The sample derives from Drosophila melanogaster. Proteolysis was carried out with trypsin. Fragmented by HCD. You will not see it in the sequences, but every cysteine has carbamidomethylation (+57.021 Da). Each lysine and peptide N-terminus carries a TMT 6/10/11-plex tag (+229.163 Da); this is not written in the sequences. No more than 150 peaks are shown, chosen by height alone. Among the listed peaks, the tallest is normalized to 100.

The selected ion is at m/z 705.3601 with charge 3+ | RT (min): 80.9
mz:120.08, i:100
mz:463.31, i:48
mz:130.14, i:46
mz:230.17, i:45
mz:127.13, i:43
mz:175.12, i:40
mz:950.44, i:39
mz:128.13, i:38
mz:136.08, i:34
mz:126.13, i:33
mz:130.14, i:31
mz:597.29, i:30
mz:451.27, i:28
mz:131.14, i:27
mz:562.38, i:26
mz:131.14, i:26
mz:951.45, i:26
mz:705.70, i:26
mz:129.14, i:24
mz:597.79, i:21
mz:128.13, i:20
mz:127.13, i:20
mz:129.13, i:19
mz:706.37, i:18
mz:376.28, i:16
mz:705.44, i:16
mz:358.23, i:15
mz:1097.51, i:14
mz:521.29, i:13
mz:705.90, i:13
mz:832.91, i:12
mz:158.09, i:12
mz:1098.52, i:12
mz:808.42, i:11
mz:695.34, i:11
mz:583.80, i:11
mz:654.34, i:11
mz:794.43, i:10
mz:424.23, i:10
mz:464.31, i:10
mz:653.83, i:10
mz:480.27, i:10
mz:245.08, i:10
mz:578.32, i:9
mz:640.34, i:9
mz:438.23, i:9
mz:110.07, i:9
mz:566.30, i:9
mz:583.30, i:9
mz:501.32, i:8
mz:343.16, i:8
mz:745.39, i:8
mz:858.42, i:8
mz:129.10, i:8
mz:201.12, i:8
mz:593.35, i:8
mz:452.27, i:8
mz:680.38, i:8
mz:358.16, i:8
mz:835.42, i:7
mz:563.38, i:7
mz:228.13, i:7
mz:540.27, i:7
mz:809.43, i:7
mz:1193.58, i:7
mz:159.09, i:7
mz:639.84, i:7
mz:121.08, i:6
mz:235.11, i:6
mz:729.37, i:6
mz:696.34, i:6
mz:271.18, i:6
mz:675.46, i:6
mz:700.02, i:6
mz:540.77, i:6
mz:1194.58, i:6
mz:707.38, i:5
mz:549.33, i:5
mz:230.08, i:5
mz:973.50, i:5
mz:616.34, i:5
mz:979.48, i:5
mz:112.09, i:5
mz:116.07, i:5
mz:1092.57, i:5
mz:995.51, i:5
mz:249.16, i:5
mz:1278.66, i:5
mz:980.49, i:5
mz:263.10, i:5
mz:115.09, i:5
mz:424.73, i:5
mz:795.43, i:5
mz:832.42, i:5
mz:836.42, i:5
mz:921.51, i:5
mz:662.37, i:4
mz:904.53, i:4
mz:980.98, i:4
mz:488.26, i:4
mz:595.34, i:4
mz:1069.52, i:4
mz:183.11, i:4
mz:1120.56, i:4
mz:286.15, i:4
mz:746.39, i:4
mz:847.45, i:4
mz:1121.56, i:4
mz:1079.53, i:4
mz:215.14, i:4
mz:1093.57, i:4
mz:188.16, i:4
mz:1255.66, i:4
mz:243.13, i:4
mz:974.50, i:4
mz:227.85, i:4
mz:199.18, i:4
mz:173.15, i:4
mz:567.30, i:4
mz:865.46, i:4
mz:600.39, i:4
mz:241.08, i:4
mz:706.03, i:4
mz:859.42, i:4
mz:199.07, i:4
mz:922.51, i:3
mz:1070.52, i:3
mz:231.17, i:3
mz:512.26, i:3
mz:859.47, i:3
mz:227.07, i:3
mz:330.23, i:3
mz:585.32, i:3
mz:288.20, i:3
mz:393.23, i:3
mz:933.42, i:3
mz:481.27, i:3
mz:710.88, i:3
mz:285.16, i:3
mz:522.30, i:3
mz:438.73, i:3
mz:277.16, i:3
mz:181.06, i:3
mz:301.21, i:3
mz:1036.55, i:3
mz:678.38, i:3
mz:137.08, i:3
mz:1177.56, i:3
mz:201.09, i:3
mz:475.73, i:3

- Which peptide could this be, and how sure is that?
  YSISNAEFDIEDVVQR
Posterior probability: 0.99

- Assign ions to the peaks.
  112.09 = Imm-R-NH3; 120.08 = Imm-F; 121.08 = Imm-F iso1; 126.13 = reporter; 127.13 = reporter; 127.13 = reporter; 128.13 = reporter; 128.13 = reporter; 129.13 = reporter; 129.14 = reporter; 130.14 = reporter; 130.14 = reporter; 131.14 = reporter; 131.14 = reporter; 136.08 = Imm-Y; 137.08 = Imm-Y iso1; 158.09 = y1-NH3; 175.12 = y1; 230.17 = whole tag; 231.17 = whole tag iso1; 286.15 = y2-NH3; 358.16 = DIE internal; 393.23 = b1; 480.27 = b2; 481.27 = b2 iso1; 501.32 = y4; 593.35 = b3; 616.34 = y5; 662.37 = b4-H2O; 680.38 = b4; 745.39 = y6; 746.39 = y6 iso1; 794.43 = b5; 795.43 = b5 iso1; 847.45 = b6-H2O; 865.46 = b6; 973.50 = y8; 974.50 = y8 iso1; 1120.56 = y9; 1121.56 = y9 iso1
Likely co-fragmented peptide: SREGSEFGNLIEDYIR (3+), giving 288.20 = y2; 451.27 = y3; 566.30 = y4; 695.34 = y5; 808.42 = y6; 921.51 = y7; 1079.53 = b8; 1092.57 = y9; 1193.58 = b9